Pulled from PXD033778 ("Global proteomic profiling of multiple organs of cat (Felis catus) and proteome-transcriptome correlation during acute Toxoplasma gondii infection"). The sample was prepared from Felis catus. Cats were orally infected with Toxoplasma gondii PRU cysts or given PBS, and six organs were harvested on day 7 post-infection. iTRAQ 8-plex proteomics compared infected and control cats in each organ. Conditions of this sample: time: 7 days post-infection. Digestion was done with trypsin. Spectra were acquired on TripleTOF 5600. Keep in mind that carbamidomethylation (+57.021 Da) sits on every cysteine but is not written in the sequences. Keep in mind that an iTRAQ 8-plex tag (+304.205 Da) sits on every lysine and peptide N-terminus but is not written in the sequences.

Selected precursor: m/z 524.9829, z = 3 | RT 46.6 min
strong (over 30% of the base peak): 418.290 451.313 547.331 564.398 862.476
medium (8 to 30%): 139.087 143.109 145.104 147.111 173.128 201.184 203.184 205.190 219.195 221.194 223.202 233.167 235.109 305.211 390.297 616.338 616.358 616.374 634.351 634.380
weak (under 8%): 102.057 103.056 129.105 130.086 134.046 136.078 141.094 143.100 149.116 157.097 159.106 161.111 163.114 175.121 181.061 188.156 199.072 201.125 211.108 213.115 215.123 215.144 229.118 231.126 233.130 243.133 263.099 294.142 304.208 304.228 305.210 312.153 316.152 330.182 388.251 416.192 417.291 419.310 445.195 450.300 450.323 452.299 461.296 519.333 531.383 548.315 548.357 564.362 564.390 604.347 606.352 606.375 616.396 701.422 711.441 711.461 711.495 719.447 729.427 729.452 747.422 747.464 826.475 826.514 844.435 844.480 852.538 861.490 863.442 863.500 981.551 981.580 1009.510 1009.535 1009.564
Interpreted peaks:
int(LD) 229.118
int(DF) 263.099
whole tag 305.210
a1 390.297
b1 418.290
y1 451.313
y5-H2O++ 461.296
a2 519.333
b2 547.331
y2 564.398
a3 606.375
b3-H2O 616.358
b3 634.380
y3 711.461
b4-H2O 729.452
b4 747.464
b5-H2O 844.480
b5 862.476
a6 981.551
b6 1009.564
Possible peptides:
1. LESLDFLK (99%)
Modifications: only the fixed ones
Chemical formula: C59[13C]14H121N15[15N]2O20
Bonds covered: 7 of 7
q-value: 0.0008
Protein: Chemokine interleukin-8-like domain-containing protein (PIP4P1, A0ABI8AGL6)
Residues: 200-207
Neutral mass: 1571.927 Da